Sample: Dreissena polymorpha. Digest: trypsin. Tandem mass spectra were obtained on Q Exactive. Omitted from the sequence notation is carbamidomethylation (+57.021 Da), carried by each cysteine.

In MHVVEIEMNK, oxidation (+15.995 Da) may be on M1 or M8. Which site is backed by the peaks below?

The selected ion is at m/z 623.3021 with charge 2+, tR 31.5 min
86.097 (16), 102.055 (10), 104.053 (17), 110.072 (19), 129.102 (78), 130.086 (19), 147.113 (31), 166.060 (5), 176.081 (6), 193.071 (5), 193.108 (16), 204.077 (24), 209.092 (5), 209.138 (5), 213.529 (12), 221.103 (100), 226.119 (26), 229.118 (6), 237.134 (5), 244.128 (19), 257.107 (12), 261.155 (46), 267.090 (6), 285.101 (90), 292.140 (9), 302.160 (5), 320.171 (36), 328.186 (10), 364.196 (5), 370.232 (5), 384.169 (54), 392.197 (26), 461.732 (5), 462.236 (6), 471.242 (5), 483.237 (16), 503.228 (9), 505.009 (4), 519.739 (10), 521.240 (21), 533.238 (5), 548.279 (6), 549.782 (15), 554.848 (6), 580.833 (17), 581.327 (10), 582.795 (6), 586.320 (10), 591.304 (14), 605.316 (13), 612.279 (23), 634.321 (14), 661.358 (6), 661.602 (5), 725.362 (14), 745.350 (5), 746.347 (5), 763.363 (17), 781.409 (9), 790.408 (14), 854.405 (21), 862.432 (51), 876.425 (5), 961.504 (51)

The modification is assigned to M1: M[Oxidation]HVVEIEMNK. The ion evidence from b2 at 285.101, b3 at 384.169 and y7 at 862.432 matches a modified M1 and not a modification on M8.

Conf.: 0.99
Peak labels:
86.097: immonium L/I
102.055: immonium E
104.053: immonium M
110.072: immonium H
129.102: y1-H2O
130.086: y1-NH3
147.113: y1
209.138: internal HV-CO
221.103: b2-CH4SO
229.118: internal VE
237.134: internal HV
244.128: y2-NH3
257.107: a2
261.155: y2
267.090: b2-H2O
285.101: b2
320.171: b3-CH4SO
328.186: internal VVE
384.169: b3
392.197: y3
471.242: internal VEIE
483.237: b4
503.228: y4-H2O
521.240: y4
548.279: b5-CH4SO
549.782: y9++
591.304: precursor-CH4SO++
612.279: b5
634.321: y5
725.362: b6
745.350: y6-H2O
763.363: y6
790.408: b7-CH4SO
854.405: b7
862.432: y7
961.504: y8